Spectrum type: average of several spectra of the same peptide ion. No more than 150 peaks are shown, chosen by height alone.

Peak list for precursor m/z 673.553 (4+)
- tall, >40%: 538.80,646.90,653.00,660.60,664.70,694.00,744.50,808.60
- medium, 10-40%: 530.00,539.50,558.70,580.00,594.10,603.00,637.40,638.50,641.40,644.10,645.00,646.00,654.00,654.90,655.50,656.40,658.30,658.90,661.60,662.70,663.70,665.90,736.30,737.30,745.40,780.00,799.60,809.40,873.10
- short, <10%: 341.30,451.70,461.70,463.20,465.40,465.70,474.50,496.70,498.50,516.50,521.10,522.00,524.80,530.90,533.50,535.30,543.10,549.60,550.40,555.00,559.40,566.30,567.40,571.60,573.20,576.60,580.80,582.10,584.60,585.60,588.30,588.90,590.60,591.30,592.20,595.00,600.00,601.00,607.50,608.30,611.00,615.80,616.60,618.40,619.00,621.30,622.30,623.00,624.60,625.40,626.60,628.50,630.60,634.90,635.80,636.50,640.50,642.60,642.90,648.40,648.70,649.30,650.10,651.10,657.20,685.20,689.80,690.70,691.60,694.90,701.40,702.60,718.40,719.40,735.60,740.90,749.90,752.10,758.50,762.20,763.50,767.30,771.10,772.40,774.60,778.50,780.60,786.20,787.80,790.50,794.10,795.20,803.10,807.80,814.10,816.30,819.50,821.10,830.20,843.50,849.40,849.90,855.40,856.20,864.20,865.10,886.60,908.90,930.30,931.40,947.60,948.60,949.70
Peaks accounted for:
580.00,y10++
694.00,y12++
744.50,y13++
780.00,y14++
808.60,y15++
873.10,y16++
535.30,b5+
622.30,b6+
736.30,b7+
474.50,b9++
538.80,b10++
567.40,b11++
603.00,b12++
653.00,y18+++ or b13++
737.30,b7+ 13C
Possible peptides:
#1 KGEGYSNPNEGATVEVHLEGC[+57.0215]C[+57.0215]AGR: high
Backbone bonds with an ion: 9 of 24; Order taken from the database: K1-Y5, P8-N9, V14-E15, V16-R25

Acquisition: The analysed material came from Rattus norvegicus. Ion dissociation was performed by CID. Fragment m/z values are accurate only to about 0.5.